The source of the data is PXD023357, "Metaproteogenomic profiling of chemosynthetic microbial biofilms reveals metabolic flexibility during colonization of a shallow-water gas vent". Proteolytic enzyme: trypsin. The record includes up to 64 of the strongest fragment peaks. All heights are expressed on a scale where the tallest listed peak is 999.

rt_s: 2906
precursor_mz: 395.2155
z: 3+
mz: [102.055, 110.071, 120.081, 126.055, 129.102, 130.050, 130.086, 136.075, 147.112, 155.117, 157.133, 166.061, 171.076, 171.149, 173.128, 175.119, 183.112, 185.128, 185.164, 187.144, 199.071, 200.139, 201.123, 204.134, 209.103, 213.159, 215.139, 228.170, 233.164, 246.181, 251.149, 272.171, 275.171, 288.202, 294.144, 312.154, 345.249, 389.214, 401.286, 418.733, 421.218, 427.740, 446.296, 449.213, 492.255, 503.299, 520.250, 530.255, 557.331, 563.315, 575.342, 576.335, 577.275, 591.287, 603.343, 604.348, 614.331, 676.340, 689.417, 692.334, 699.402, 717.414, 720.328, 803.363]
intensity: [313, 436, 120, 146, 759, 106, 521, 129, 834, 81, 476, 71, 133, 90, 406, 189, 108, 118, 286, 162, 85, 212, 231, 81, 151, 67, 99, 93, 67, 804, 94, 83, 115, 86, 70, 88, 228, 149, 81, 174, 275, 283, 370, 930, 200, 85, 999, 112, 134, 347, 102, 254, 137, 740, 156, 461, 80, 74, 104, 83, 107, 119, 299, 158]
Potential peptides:
  ESIHAAETVVK | 99%
PTMs: none
Formula: C51H86N14O18
Explained intensity: 64%
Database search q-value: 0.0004
Measured neutral mass: 1182.625 Da
Stretches of unproven order: E1-I3
Fragment annotation: [(102.055, "a1"), (110.071, "immonium H"), (129.102, "y1-H2O"), (130.086, "y1-NH3"), (147.112, "y1"), (173.128, "y3²⁺"), (183.112, "int. SI-H2O"), (199.071, "b2-H2O"), (201.123, "int. SI"), (209.103, "int. HA"), (215.139, "y4-NH3²⁺"), (228.170, "y2-H2O"), (246.181, "y2"), (251.149, "int. IH"), (312.154, "b3-H2O"), (345.249, "y3"), (389.214, "prec-H2O³⁺"), (418.733, "y8-H2O²⁺"), (427.740, "y8²⁺"), (446.296, "y4"), (449.213, "b4-H2O"), (520.250, "b5-H2O"), (557.331, "y5-H2O"), (575.342, "y5"), (591.287, "b6-H2O"), (699.402, "y7-H2O"), (717.414, "y7"), (720.328, "b7-H2O")]